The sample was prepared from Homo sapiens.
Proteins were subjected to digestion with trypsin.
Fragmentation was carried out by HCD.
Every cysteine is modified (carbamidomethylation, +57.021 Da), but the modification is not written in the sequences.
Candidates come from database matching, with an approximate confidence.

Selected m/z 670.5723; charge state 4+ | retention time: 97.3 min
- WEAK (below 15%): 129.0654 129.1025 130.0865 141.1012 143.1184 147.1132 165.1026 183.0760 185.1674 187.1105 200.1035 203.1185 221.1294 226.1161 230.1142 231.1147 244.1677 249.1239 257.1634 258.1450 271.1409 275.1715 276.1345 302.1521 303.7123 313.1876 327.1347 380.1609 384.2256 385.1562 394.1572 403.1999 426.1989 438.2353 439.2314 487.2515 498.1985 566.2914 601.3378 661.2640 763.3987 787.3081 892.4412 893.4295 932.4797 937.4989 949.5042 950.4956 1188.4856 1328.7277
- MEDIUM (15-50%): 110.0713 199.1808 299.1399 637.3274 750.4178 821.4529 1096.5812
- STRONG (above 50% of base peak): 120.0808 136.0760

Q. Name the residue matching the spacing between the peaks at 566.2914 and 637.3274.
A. The gap amounts to 71.0360; the matching residue is alanine (A) at residue mass 71.0371.

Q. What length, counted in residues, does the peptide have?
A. The peptide is 24 residues long.

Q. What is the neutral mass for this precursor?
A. Mass (neutral) 2678.260 Da, computed as (m/z − 1.00728) × 4.

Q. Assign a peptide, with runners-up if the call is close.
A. YYGGGYGSTQATFMVFQALAQYQK, firm

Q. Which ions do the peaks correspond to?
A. y(1) at 147.1132; y(2) at 275.1715; y(3) at 438.2353; y(4) at 566.2914; y(5) at 637.3274; y(6) at 750.4178; y(7) at 821.4529; y(8) at 949.5042; y(9) at 1096.5812; b(2) at 327.1347; b(5) at 498.1985; b(6) at 661.2640; y(1)-H2O at 129.1025; y(1)-NH3 at 130.0865; y(2)-H2O at 257.1634; y(2)-NH3 at 258.1450; y(8)-NH3 at 932.4797; b(8)-H2O at 787.3081; a(2) at 299.1399; QA internal at 200.1035; TF-CO internal at 221.1294; TQ internal at 230.1142; MV internal at 231.1147; TF internal at 249.1239; FQ internal at 276.1345; QAL internal at 313.1876; QALA internal at 384.2256; immonium F at 120.0808; immonium Y at 136.0760

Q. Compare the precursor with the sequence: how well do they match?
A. Referenced to the computed m/z of 670.5692, the error is +4.7 ppm.

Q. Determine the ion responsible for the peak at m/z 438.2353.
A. At m/z 438.2353 the ion is y(3), which denotes the last 3 residues (YQK), charge 1+.

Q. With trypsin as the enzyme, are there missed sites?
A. There are none.